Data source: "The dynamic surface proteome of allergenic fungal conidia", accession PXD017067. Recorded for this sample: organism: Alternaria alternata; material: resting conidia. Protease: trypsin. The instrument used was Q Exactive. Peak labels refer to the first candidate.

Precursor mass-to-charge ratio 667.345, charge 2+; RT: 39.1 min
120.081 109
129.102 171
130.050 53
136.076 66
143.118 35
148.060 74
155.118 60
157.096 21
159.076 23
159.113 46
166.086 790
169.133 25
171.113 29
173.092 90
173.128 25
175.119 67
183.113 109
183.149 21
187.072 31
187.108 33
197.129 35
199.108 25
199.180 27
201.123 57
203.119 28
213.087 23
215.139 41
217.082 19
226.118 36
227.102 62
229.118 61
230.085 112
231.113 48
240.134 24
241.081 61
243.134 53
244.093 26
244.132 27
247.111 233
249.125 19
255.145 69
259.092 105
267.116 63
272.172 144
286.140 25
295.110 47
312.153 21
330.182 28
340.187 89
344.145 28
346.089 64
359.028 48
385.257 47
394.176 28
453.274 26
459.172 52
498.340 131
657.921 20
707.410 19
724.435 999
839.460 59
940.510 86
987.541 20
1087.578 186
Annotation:
175.119,y_1 +R
272.172,y_2 +P
385.257,y_3 +L
498.340,y_4 +L
724.435,y_6 +PE
839.460,y_7 +D
940.510,y_8 +T
1087.578,y_9 +F
247.111,b_2 +VM[Oxidation]
394.176,b_3 +F
255.145,y_2-NH3
707.410,y_6-NH3
183.113,b_2-CH4SO
330.182,b_3-CH4SO
199.108,int(PE-CO)
213.087,int(DP)
215.139,int(EL-CO)
217.082,int(TD)
227.102,int(PE)
231.113,int(FT-H2O)
243.134,int(EL)
249.125,int(FT)
267.116,int(M[Oxidation]F-CO)
295.110,int(M[Oxidation]F)
340.187,int(PEL)
453.274,int(PELL)
120.081,imm. F
Proposed peptide: VM[Oxidation]FTDPELLPR, near certain, 99%
Residues the ladder does not order: V1-M2, P6-E7